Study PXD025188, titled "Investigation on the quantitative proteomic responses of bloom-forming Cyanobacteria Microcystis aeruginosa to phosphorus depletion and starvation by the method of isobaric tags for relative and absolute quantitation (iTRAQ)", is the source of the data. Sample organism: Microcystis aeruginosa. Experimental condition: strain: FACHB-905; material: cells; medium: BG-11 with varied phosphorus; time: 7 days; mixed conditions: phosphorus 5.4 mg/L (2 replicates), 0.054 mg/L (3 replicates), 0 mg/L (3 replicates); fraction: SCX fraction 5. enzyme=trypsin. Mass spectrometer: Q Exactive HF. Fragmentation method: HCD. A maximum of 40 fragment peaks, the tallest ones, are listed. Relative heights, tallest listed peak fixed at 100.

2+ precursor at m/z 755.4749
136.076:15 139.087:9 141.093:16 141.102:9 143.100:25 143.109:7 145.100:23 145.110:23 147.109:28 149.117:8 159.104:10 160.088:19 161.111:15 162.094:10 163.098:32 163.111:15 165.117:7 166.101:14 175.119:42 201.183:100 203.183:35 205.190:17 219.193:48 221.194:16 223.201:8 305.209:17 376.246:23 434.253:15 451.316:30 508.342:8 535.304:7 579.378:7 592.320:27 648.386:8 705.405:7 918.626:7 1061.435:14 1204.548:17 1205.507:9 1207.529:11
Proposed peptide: (+304.21)-ATN(+0.98)ILLAGK(+304.21) (85%) / none of these (15%)
Modified residues: an iTRAQ 8-plex tag on the N-terminus, deamidation on N3 and an iTRAQ 8-plex tag on K9; Precursor mass error: -2.3 ppm; Intensity explained: 17%; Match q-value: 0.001; Protein: Adenosylhomocysteinase (ahcY, B0JWW0); Position in protein: 207-215; Species: Microcystis aeruginosa; Neutral mass: 1508.935 Da; Residues the ladder does not order: T2-N3
Peak identities: 451.32 -> y1 +K(+304.21) | 508.34 -> y2 +G | 579.38 -> y3 +A | 918.63 -> y6 +ILL | 376.25 -> b1 +(+304.21)-A | 592.32 -> b3 +TN(+0.98) | 705.41 -> b4 +I | 305.21 -> intact tag